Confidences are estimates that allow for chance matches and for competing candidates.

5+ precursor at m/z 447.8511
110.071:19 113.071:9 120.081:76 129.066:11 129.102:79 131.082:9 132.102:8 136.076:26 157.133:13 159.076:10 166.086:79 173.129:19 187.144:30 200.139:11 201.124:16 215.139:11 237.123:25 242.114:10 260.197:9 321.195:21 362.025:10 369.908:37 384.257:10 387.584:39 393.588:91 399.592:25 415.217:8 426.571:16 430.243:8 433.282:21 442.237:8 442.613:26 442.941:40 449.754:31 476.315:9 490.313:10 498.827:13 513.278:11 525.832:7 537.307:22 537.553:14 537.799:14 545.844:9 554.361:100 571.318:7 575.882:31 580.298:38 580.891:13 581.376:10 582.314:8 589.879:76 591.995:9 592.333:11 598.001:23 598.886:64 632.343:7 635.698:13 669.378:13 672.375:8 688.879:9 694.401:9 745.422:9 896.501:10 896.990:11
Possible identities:
- AGTTLSSKLLTHHKDHFTKL (99%)
Formula: C100H163N29O29
Cleavages seen: 11 of 19
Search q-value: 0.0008
Source protein: T-complex protein 1 subunit beta (CCT2, P78371)
Position in protein: 163-182
Organism: Homo sapiens
Residues the ladder does not order: A1-G2, S6-K8, H13-T18
Fragment ions:
- 110.071: Imm-H
- 120.081: Imm-F
- 129.066: b2
- 132.102: y1
- 260.197: y2
- 430.243: b9++
- 513.278: y8++
- 537.307: b11++
- 598.001: y15+++
- 632.343: y10++
- 635.698: y16+++
- 669.378: y17+++
- 688.879: y11++
- 745.422: y12++
- 896.501: y15++

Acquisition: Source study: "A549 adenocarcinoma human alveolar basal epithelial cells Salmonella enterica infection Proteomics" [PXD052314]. Organisms in this study: Escherichia coli and Homo sapiens. The sample: strain: A549; material: cells. The peptides under study were measured in the absence of a protease digestion step. Instrument used: Orbitrap Exploris 480. Fragmentation used: HCD.